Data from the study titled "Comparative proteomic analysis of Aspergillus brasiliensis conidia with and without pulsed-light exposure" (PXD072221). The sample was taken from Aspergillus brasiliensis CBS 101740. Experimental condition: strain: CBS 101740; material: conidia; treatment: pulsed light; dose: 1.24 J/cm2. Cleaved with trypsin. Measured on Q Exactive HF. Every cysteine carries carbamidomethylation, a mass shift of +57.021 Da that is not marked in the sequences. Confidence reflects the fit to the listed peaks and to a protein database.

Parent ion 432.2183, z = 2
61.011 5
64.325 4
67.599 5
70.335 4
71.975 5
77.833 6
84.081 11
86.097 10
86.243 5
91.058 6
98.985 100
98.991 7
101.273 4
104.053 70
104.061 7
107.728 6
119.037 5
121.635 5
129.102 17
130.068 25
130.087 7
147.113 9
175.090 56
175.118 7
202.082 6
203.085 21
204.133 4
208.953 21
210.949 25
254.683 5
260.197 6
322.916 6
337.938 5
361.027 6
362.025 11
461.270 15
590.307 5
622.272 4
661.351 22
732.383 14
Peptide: MAAESNLK
Estimated confidence: firm
Monoisotopic mass: 862.4219 Da; Precursor error: +0.2 ppm; Protein match: aldehyde dehydrogenase (NAD(+)) (ASPBRDRAFT_33923, A0A1L9U790); Residues: 248-255; Residues the ladder does not order: S5-N6
Marked peaks:
  84.08 K-NH3 immonium
  86.10 L/I immonium
  104.05 M immonium
  129.10 y1-H2O
  130.09 y1-NH3
  147.11 y1
  175.09 a2
  202.08 int SN
  203.09 b2
  260.20 y2
  461.27 y4
  590.31 y5
  661.35 y6
  732.38 y7